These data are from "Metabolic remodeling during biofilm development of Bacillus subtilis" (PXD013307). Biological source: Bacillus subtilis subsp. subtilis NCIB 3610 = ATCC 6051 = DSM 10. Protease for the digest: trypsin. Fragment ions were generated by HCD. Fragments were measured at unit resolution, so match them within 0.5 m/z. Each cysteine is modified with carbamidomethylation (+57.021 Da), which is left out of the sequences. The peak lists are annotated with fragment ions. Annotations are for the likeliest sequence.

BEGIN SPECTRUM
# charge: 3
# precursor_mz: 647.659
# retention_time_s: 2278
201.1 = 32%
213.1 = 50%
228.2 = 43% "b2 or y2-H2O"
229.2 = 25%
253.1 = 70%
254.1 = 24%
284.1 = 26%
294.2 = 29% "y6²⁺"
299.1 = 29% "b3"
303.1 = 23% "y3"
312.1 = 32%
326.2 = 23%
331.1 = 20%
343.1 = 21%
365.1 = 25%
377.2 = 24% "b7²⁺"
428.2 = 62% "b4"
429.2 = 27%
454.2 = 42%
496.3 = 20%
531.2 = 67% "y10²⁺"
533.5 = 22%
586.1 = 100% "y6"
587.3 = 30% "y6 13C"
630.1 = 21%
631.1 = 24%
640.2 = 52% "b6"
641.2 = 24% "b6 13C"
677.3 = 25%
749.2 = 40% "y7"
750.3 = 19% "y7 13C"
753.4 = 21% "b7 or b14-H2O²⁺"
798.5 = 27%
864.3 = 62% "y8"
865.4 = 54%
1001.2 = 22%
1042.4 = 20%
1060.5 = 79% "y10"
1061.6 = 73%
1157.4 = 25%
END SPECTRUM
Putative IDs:
1. VQAEPDLQPVDYPADGVK (very high)
Calculated monoisotopic mass: 1939.9527 Da
Matched intensity: 48%
Bond coverage: 9 of 17
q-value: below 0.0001
From protein: Cephalosporin-C deacetylase (cah, P94388)
Observed mass: 1939.955 Da
Order taken from the database: V1-A3, P5-D6, P9-V10, P13-D15, G16-K18